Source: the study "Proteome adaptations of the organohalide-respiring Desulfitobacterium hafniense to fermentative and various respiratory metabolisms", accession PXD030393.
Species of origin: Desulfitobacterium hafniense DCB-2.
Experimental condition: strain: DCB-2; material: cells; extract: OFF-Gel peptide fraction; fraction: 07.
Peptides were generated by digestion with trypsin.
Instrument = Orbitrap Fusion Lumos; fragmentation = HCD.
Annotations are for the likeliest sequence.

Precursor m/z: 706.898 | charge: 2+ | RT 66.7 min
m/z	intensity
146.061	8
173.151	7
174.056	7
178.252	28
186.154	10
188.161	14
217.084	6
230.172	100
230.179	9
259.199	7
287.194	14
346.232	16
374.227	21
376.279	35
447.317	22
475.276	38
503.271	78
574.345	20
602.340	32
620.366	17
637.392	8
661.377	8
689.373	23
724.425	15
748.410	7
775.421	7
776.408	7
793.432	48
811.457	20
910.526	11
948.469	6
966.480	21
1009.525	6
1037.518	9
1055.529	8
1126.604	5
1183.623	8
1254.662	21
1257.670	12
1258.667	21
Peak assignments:
ion	m/z
int. SE	217.084
cleaved tag	230.172
a1	259.199
b1	287.194
a2	346.232
b2	374.227
y1	376.279
y2	447.317
a3	475.276
b3	503.271
a4	574.345
b4	602.340
y3-NH3	620.366
y3	637.392
a5	661.377
b5	689.373
y4	724.425
a6	748.410
b6	776.408
y5	811.457
y6	910.526
b7-H2O	948.469
b7	966.480
a8	1009.525
b8	1037.518
y8	1126.604
Best candidate: (tmt)-GSEVSSW(kyn)AK(tmt)
Reliability: very likely, 90%
Molecular formula: C56[13C]8H103N13[15N]2O20; Monoisotopic mass: 1411.7713 Da; Intensity explained: 73%; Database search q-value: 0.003; Protein match: Cysteine-rich domain-containing protein (Dhaf_2911, B8FYL1); Location: 40-48; Neutral mass: 1411.781 Da